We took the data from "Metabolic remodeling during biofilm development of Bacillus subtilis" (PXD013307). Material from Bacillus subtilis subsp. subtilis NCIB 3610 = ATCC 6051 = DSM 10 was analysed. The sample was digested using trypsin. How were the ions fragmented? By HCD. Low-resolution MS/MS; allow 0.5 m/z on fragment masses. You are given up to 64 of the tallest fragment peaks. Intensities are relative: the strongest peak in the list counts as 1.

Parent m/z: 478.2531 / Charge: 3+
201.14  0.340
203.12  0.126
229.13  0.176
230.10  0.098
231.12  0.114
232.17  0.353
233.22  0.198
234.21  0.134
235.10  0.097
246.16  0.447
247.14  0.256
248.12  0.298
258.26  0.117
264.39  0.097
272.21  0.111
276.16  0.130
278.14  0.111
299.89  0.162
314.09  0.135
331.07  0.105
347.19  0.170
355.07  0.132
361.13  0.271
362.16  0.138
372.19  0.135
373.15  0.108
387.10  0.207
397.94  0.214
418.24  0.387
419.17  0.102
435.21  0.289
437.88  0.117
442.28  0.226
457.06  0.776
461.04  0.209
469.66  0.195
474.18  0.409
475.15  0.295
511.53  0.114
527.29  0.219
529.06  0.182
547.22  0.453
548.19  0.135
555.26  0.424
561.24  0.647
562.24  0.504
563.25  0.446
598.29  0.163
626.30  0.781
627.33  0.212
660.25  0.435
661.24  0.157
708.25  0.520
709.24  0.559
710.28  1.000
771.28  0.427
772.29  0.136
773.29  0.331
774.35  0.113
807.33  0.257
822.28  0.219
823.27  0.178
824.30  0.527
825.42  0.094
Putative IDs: {"DRIGLAM(ox)IEAAEK": "near certain, 99%"}
Monoisotopic mass: 1431.7392 Da; Share of listed intensity explained: 29%; Cleavages seen: 8 of 12; From protein: Cysteine synthase (cysK, P37887); Taxon: Bacillus subtilis; Precursor neutral mass: 1431.737 Da
Fragment annotation:
- 276.16: y2
- 278.14: b5²⁺
- 314.09: b6²⁺
- 347.19: y3
- 387.10: b7²⁺
- 418.24: y4
- 419.17: y4 iso1
- 442.28: b4
- 527.29: a5
- 547.22: y5
- 548.19: y5 iso1
- 555.26: b5
- 626.30: b6
- 627.33: b6 iso1
- 660.25: y6
- 661.24: y6 iso1
- 773.29: b7
- 774.35: b7 iso1
- 807.33: y7